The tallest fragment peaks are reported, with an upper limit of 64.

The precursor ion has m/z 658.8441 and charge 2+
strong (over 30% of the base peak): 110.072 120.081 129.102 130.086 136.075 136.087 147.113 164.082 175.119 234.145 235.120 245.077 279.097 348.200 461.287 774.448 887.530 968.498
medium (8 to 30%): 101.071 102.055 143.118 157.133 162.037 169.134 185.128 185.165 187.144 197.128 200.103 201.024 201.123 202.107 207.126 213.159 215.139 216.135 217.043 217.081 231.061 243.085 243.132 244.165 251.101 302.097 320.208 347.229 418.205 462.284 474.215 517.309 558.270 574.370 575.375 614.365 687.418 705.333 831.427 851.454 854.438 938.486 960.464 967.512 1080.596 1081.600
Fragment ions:
y_8 774.448
y_1 175.119
y_9 887.530
y_7 687.418
b_2 231.061
b_3 302.097
imm. Q 101.071
y_5 517.309
Top hit: DDAQLSGLASALR, probability 0.90
Chemical formula: C54H93N17O21; Theoretical neutral mass: 1315.6732 Da; Explained intensity: 13%; Protein match: Cell cycle control protein 50B (Tmem30b, Q8BHG3); Position in protein: 129-141; Order taken from the database: G7-L8, A9-L12

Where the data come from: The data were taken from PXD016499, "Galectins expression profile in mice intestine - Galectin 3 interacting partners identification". Sampled organism(s): Mus musculus. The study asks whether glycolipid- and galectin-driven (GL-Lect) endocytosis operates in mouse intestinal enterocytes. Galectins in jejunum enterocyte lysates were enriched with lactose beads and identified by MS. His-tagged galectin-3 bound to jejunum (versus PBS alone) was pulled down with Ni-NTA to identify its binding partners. Recorded for this sample: strain: C57BL/6; material: jejunum enterocytes. The digesting enzyme was trypsin. Fragmentation used: HCD.